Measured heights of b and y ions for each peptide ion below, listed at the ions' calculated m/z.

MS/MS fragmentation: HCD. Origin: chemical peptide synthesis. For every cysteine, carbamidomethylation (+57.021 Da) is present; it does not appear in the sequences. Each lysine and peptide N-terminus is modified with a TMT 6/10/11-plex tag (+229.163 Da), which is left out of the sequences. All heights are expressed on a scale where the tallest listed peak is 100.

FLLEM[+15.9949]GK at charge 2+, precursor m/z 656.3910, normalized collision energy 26
376.276(11)(y(1)) 377.239(100)(b(1))
433.297(41)(y(2)) 468.275(4)(y(6)++)
490.323(96)(b(2)) 580.333(47)(y(3))
603.407(82)(b(3)) 709.375(59)(y(4))
732.449(70)(b(4)) 822.459(56)(y(5))
879.485(14)(b(5)) 935.543(48)(y(6))

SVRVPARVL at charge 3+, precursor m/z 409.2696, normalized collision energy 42
132.102(12)(y(1)) 231.170(10)(y(2))
278.184(6)(y(5)++) 286.690(61)(b(3)++)
317.202(60)(b(1)) 336.224(15)(b(4)++)
384.750(5)(b(5)++) 387.271(7)(y(3))
405.769(2)(y(7)++) 416.271(46)(b(2))
420.269(19)(b(6)++) 455.303(4)(y(8)++)
458.309(18)(y(4)) 555.361(100)(y(5))
572.372(2)(b(3)) 654.430(26)(y(6))
839.530(4)(b(6))

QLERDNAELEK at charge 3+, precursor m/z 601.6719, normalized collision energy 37
309.705(1)(y(3)++) 358.229(13)(b(1))
376.276(26)(y(1)) 378.732(6)(b(4)++)
436.245(24)(b(5)++) 471.313(10)(b(2))
493.267(8)(b(6)++) 505.318(30)(y(2))
528.785(3)(b(7)++) 593.307(25)(b(8)++)
600.355(16)(b(3)) 602.330(100)(y(8)++)
618.402(32)(y(3)) 649.849(7)(b(9)++)
666.852(3)(y(9)++) 714.370(13)(b(10)++)
723.393(25)(y(10)++) 747.445(12)(y(4))
818.482(6)(y(5)) 871.484(3)(b(5))
932.525(7)(y(6)) 1047.552(3)(y(7))
1185.606(3)(b(8)) 1298.690(2)(b(9))
1427.733(2)(b(10))

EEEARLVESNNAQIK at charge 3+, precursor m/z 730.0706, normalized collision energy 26
309.213(2)(y(3)++) 344.731(1)(y(4)++)
359.213(15)(b(1)) 376.276(66)(y(1))
422.722(23)(b(5)++) 479.264(6)(b(6)++)
488.255(15)(b(2)) 489.360(40)(y(2))
502.290(3)(y(7)++) 528.798(8)(b(7)++)
593.319(57)(b(8)++) 617.298(61)(b(3))
617.418(35)(y(3)) 636.835(7)(b(9)++)
688.335(3)(b(4)) 688.456(24)(y(4))
693.857(19)(b(10)++) 750.878(32)(b(11)++)
786.457(100)(y(12)++) 850.426(40)(b(13)++)
906.968(23)(b(14)++) 915.500(12)(y(14)++)
1003.573(19)(y(7)) 1132.616(3)(y(8))
1344.768(3)(y(10))

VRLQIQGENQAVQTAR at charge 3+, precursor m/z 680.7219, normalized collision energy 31
175.119(60)(y(1)) 363.745(20)(b(4)++)
475.262(40)(y(4)) 484.316(60)(b(6)++)
574.331(40)(y(5)) 577.348(80)(b(8)++)
634.370(40)(b(9)++) 645.368(100)(y(6))
698.399(60)(b(10)++) 733.917(80)(b(11)++)
773.426(20)(y(7)) 783.452(40)(b(12)++)
847.481(20)(b(13)++) 887.469(40)(y(8))
1073.533(40)(y(10))

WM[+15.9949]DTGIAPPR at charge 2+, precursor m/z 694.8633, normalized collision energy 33
175.119(12)(y(1)) 369.224(31)(y(3))
416.250(25)(b(1)) 440.262(12)(y(4))
610.367(12)(y(6)) 678.312(31)(b(3))
711.415(100)(y(7)) 826.442(6)(y(8))
836.381(6)(b(5)) 949.465(12)(b(6))
1020.502(25)(b(7))